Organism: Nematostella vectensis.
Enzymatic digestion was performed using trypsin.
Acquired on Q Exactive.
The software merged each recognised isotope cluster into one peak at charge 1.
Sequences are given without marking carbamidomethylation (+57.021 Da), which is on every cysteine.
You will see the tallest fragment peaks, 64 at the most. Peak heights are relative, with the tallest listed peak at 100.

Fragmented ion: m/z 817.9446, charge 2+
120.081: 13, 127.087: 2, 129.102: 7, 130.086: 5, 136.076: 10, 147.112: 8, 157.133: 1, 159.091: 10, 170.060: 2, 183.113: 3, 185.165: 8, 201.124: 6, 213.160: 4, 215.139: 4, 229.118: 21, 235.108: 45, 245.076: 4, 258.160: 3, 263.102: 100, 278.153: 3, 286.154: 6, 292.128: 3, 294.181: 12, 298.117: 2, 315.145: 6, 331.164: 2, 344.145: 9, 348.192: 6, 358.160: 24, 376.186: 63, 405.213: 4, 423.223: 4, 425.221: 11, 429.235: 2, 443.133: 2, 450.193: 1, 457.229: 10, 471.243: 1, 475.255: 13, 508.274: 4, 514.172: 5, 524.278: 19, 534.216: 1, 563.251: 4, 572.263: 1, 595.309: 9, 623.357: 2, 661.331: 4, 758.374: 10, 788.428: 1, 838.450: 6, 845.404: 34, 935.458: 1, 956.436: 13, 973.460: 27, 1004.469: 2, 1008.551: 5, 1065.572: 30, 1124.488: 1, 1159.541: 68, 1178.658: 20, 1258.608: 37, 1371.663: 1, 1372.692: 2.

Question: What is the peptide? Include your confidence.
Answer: LDEVLGGLSQVVFMK
Assignment confidence: 99%

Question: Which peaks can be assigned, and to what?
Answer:
120.081,immonium F
129.102,y1-H2O
130.086,y1-NH3
147.112,y1
201.124,a2
229.118,b2
278.153,y2
344.145,int(DEV)
358.160,b3
425.221,y3
429.235,a4
457.229,b4
623.357,y5
838.450,y7
1008.551,y9
1065.572,y10
1178.658,y11